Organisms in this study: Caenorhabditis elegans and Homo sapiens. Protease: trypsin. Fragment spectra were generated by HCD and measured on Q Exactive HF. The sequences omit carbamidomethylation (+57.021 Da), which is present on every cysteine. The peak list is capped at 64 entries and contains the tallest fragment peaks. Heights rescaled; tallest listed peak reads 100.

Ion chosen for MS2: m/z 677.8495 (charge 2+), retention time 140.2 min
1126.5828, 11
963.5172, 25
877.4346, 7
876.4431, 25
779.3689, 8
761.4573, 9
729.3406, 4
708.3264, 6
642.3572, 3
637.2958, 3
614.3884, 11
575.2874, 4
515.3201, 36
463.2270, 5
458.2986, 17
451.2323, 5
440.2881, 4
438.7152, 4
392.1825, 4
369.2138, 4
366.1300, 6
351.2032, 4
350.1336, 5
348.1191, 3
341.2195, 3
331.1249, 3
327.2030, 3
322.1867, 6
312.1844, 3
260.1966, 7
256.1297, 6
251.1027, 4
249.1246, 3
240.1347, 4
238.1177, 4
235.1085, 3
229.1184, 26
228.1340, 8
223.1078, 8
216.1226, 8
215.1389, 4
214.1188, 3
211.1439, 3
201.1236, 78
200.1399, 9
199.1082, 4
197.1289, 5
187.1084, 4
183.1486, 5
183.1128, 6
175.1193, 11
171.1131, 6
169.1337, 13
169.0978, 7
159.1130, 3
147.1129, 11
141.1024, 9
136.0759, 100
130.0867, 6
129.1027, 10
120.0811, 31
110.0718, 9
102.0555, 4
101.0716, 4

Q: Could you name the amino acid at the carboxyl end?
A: Lysine, written K.

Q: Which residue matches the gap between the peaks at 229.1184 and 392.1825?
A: That is a gap of 163.0641, so it matches tyrosine (Y) (residue mass 163.0633).

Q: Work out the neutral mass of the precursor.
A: Neutral mass = 2 × (m/z − 1.00728) = 1353.684 Da.

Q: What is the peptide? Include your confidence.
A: DLYSDFVGPTLK
Confidence: confident, 99%

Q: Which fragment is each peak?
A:
ion	m/z
imm Y	136.0759
a2	201.1236
y5	515.3201
imm F	120.0811
b2	229.1184
y9	963.5172
y4	458.2986
y6	614.3884
y1	147.1129
y10	1126.5828
y1-H2O	129.1027
y7	761.4573
int(YS-CO)	223.1078
y2	260.1966
int(GPT)	256.1297
int(PT-CO)	171.1131
y1-NH3	130.0867
int(YSD)	366.1300
int(SDF)	350.1336
int(TL-H2O)	197.1289
b3	392.1825
int(GPT-H2O)	238.1177
int(PT)	199.1082
int(TL)	215.1389
int(YS)	251.1027
y4-H2O	440.2881
int(GPTL)	369.2138
int(YSD-H2O)	348.1191

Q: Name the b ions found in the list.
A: b2 and b3.

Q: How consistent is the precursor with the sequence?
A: The expected m/z is 677.8481, making the error +2.1 ppm.